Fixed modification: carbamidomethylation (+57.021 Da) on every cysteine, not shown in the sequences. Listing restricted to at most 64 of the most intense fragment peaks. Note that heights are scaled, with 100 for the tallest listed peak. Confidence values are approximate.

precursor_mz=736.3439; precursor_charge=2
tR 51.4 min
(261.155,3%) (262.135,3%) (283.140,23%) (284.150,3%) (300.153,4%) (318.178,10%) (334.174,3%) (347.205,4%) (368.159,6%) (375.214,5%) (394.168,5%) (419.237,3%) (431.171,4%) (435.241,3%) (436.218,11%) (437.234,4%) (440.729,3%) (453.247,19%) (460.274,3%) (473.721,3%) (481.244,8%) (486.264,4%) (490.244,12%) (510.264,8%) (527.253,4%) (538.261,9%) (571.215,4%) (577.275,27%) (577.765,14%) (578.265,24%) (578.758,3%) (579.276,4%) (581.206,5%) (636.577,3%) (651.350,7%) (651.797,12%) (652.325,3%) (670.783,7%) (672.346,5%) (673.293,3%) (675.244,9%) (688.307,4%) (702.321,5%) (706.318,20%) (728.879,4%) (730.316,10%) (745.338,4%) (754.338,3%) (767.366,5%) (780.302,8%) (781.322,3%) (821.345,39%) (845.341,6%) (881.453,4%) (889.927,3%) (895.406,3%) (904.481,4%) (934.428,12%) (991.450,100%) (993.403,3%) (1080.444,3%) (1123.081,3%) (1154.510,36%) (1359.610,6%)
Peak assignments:
262.135: y2 +DK
375.214: y3 +L
490.244: y4 +D
577.275: y5 +S
706.318: y6 +E
821.345: y7 +D
934.428: y8 +L
991.450: y9 +G
1154.510: y10 +Y
577.765: y10++
318.178: b3 +LGF
481.244: b4 +Y
538.261: b5 +G
651.350: b6 +L
895.406: b8 +DE
688.307: y6-H2O
453.247: a4
510.264: a5
334.174: int. YGL
368.159: int. GFY
431.171: int. SDLD
Match: LGFYGLDESDLDK (almost certain)
Chemical formula: C66H98N14O24
Intensity explained: 59%
Bonds covered: 9 of 12
Measured neutral mass: 1470.673 Da
Order not fixed by the main ion series: L1-F3, D12-K13

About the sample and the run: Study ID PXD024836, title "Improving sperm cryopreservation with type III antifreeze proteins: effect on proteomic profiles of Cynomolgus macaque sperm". Recorded for this sample: organism: Macaca fascicularis; material: sperm. For digestion, trypsin was used. Instrument = timsTOF Pro.